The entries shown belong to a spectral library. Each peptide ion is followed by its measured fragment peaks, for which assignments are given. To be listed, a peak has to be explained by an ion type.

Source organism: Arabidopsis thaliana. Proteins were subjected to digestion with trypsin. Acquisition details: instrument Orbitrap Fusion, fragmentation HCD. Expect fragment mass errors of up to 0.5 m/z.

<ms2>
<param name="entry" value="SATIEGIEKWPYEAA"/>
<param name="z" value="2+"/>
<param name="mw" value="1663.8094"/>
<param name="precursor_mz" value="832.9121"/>
<MZ>1293.6 1292.6 1163.6 1116.6 1115.6 1097.5 994.4 993.5 864.5 737.2 736.4 654.3 559.2 551.3 550.2 541.2 531.3 502.3 484.2 373.2 355.2 272.1 260.0 242.1</MZ>
<int>19 32 34 38 84 22 17 32 33 26 47 28 24 25 98 37 17 27 26 23 66 25 100 95</int>
<ion>"y11 isotope" "y11" "y10" "b10 isotope" "b10" "b10-H2O" "y8 isotope" "y8" "y7" "y6 isotope" "y6" "b7-H2O" "b6" "y5 isotope" "y5" "b6-H2O" "a6" "b5" "b5-H2O" "b4" "b4-H2O" "y3-H2O" "b3" "b3-H2O"</ion>
</ms2>
How sure: 99%

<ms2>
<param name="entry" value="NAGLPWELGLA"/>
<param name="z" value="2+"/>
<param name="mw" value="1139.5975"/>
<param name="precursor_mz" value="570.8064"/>
<MZ>939.5 938.4 921.5 785.4 769.3 768.4 639.3 502.2 453.1 356.2 328.1 260.2 243.1 226.1 203.1</MZ>
<int>18 26 27 20 31 48 20 14 18 29 20 14 100 16 27</int>
<ion>"b9 isotope" "b9" "b9-NH3" "y7" "b7 isotope" "b7" "b6" "y5" "b5" "b4" "a4" "y3" "b3" "b3-NH3" "y2"</ion>
</ms2>
How sure: 99%

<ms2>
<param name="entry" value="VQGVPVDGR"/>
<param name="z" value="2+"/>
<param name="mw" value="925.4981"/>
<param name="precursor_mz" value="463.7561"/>
<MZ>827.3 810.4 700.5 699.4 543.3 405.7 356.2 347.1 285.1 272.2 268.1 267.1 232.1 228.1 211.1</MZ>
<int>4 8 29 97 100 9 11 5 54 26 9 6 45 48 18</int>
<ion>"y8" "y8-NH3" "y7 isotope" "y7" "y5" "y8-H2O++ or y8-NH3++" "a4" "y3" "b3" "y5++" "b3-NH3" "b3-H2O" "y2" "b2" "b2-NH3"</ion>
</ms2>
How sure: 99%